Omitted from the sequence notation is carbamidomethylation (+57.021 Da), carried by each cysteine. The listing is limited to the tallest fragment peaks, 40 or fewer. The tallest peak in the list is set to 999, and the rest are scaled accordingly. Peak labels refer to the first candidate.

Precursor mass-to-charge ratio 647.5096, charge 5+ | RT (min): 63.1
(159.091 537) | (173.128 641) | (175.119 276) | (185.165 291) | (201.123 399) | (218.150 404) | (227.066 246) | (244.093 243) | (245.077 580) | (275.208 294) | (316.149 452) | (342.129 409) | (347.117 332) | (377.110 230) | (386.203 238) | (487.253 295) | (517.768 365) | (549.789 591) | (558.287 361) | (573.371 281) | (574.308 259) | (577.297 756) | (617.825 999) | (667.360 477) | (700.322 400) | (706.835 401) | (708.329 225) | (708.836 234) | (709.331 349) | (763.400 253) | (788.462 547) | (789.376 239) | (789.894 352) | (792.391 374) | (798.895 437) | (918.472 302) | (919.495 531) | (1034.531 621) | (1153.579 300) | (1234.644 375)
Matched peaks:
  275.208 y2 +KK
  573.371 y5 +AQV
  788.462 y7 +SQ
  919.495 y8 +M
  1034.531 y9 +D
  517.768 y9^2
  574.308 y10^2 +L
  1234.644 y11 +S
  617.825 y11^2
  667.360 y12^2 +V
  386.203 b4
  487.253 b5 +T
  558.287 b6 +A
  700.322 b13^2
  316.149 internal EVS
  342.129 internal PED
Putative peptide: AAKDTAEDQKPEDQEDEVSLDMSQAQVKK (90%)
PTMs: none | Explained intensity: 43% | Cleavages seen: 12 of 28 | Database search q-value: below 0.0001 | Organism: Ruegeria pomeroyi | Neutral mass: 3232.512 Da

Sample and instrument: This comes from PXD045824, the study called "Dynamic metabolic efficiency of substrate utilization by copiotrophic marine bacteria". Organisms in this study: Alteromonas macleodii and Ruegeria pomeroyi DSS-3. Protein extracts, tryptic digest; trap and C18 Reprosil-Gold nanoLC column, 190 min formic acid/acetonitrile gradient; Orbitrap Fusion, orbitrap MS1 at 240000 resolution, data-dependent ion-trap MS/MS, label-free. Sample details: strain: DSS-3; material: cells; medium: acetate. Digest: trypsin. The mass spectrometer used for acquisition was Orbitrap Fusion.